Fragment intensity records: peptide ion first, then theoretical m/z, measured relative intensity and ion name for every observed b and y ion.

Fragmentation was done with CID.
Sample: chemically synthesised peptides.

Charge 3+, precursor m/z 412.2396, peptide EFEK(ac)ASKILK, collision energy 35
479.800 | 4 y8^2+
415.279 | 5 y7^2+
406.161 | 100 b3
373.281 | 1 y3
330.226 | 6 y6^2+
294.708 | 2 y5^2+

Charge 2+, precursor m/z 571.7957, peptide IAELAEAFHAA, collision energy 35
1029.500 | 7 y10
982.499 | 21 b9
958.463 | 46 y9
845.440 | 34 b8
829.420 | 42 y8
716.336 | 100 y7
698.372 | 32 b7
645.299 | 73 y6
627.335 | 39 b6
527.272 | 41 b10^2+
516.257 | 55 y5
515.254 | 18 y10^2+
498.292 | 38 b5
491.753 | 27 b9^2+
479.735 | 14 y9^2+
445.219 | 44 y4
427.255 | 36 b4
415.214 | 4 y8^2+
358.672 | 3 y7^2+
314.171 | 34 b3
298.151 | 31 y3
258.632 | 1 y5^2+
185.128 | 16 b2

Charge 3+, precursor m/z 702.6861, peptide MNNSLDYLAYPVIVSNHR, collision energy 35
1381.646 | 1 b12
1185.525 | 4 b10
1155.627 | 3 y10
1084.590 | 4 y9
1022.461 | 7 b9
988.005 | 38 y17^2+
966.470 | 1 b17^2+
951.424 | 9 b8
930.984 | 97 y16^2+
921.526 | 32 y8
873.962 | 59 y15^2+
838.340 | 3 b7
830.446 | 68 y14^2+
824.474 | 3 y7
773.904 | 100 y13^2+
725.405 | 9 y6
716.391 | 36 y12^2+
675.277 | 10 b6
634.859 | 33 y11^2+
612.321 | 9 y5
578.317 | 12 y10^2+
560.250 | 6 b5
542.799 | 17 y9^2+
513.253 | 9 y4
461.267 | 26 y8^2+
447.166 | 6 b4
426.221 | 10 y3
412.741 | 3 y7^2+
363.206 | 1 y6^2+
360.134 | 5 b3
312.178 | 3 y2
246.091 | 8 b2

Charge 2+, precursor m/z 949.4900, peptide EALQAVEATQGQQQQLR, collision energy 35
1723.861 | 13 b16
1610.777 | 8 b15
1482.718 | 10 b14
1456.750 | 10 y13
1385.713 | 16 y12
1354.660 | 15 b13
1286.645 | 58 y11
1226.601 | 17 b12
1157.602 | 46 y10
1098.543 | 11 b11
1086.565 | 53 y9
1041.521 | 23 b10
985.517 | 38 y8
913.463 | 18 b9
857.459 | 100 y7
849.450 | 7 y15^2+
812.415 | 19 b8
800.437 | 17 y6
792.908 | 10 y14^2+
741.378 | 13 b7
728.879 | 1 y13^2+
672.379 | 36 y5
612.335 | 16 b6
544.320 | 27 y4
513.267 | 6 b5
442.230 | 3 b4
416.262 | 13 y3
288.203 | 4 y2

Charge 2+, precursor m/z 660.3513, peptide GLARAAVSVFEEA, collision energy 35
1101.605 | 27 b11
972.562 | 29 b10
922.452 | 2 y9
851.415 | 3 y8
825.494 | 71 b9
780.377 | 6 y7
726.426 | 12 b8
681.309 | 18 y6
639.394 | 62 b7
631.841 | 4 y12^2+
615.828 | 100 b12^2+
594.277 | 21 y5
575.299 | 5 y11^2+
551.306 | 23 b11^2+
540.325 | 11 b6
539.780 | 4 y10^2+
495.209 | 31 y4
486.785 | 10 b10^2+
469.288 | 3 b5
413.251 | 1 b9^2+
398.251 | 4 b4
348.140 | 5 y3
219.098 | 5 y2

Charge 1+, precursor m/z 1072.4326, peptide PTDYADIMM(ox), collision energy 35
907.387 | 77 b8
874.332 | 4 y7
776.346 | 94 b7
759.305 | 11 y6
663.262 | 100 b6
596.242 | 7 y5
548.235 | 33 b5
525.205 | 5 y4
477.198 | 10 b4
410.178 | 2 y3
314.135 | 7 b3

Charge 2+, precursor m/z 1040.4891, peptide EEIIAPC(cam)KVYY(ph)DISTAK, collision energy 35
1933.865 | 3 b16
1761.781 | 1 b14
1708.802 | 1 y14
1674.749 | 6 b13
1595.718 | 13 y13
1561.664 | 9 b12
1524.680 | 62 y12
1446.637 | 2 b11
1427.628 | 6 y11
1267.597 | 6 y10
1203.608 | 4 b10
1139.502 | 19 y9
1040.544 | 1 b9
975.968 | 9 y16^2+
967.436 | 10 b16^2+
941.476 | 4 b8
931.918 | 6 b15^2+
911.446 | 38 y15^2+
881.394 | 3 b14^2+
877.370 | 9 y7
854.904 | 35 y14^2+
837.878 | 5 b13^2+
798.362 | 90 y13^2+
781.336 | 9 b12^2+
762.844 | 100 y12^2+
714.317 | 6 y11^2+
653.350 | 1 b6
634.341 | 6 y6
602.308 | 1 b10^2+
556.298 | 4 b5
520.720 | 2 y8^2+
519.314 | 19 y5
485.261 | 4 b4
471.242 | 2 b8^2+
406.230 | 7 y4
372.177 | 3 b3
319.198 | 2 y3